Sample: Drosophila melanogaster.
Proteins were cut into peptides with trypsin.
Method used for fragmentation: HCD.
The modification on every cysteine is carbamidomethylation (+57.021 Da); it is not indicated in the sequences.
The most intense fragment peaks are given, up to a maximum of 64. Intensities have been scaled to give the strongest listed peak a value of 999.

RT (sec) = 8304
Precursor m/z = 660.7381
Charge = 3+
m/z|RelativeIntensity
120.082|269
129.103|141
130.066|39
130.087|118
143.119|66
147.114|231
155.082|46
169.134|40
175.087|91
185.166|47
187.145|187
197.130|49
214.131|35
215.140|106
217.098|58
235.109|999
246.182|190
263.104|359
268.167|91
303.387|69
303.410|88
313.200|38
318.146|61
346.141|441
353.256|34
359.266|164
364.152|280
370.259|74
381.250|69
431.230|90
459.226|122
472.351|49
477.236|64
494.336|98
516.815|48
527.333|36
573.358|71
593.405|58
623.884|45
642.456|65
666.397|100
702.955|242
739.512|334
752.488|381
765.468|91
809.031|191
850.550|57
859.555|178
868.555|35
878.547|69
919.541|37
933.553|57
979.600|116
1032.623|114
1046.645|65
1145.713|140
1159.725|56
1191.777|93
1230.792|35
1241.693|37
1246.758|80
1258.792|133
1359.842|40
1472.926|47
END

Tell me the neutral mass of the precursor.
That works out to 1979.192 Da: (m/z − 1.00728) × 3.

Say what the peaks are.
{"y1": 147.11, "y2": 246.18, "y3": 359.27, "y4": 472.35, "y6": 642.46, "y7": 739.51, "y7++": 370.26, "y8": 868.56, "y11": 1191.78, "y13++": 702.96, "y14++": 752.49, "y15++": 809.03, "y16++": 859.56, "b2": 263.10, "b3": 364.15, "b4": 477.24, "b11": 1241.69, "y1-H2O": 129.10, "y1-NH3": 130.09, "y8-H2O": 850.55, "b3-H2O": 346.14, "b4-H2O": 459.23, "a2": 235.11, "internal-PG": 155.08, "internal-TL-CO": 187.15, "internal-TL-H2O": 197.13, "internal-GR": 214.13, "internal-TL": 215.14, "internal-PGL": 268.17, "internal-VGR": 313.20, "internal-PGLI": 381.25, "internal-PGLIL": 494.34, "internal-PGLILV": 593.41, "immonium F": 120.08}

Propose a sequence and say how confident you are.
DFTLVGRPILEPGLILVK (99%)

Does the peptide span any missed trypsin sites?
No.

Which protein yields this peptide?
Large ribosomal subunit protein bL21m (mRpL21, Q9VVX4), residues 123 to 140.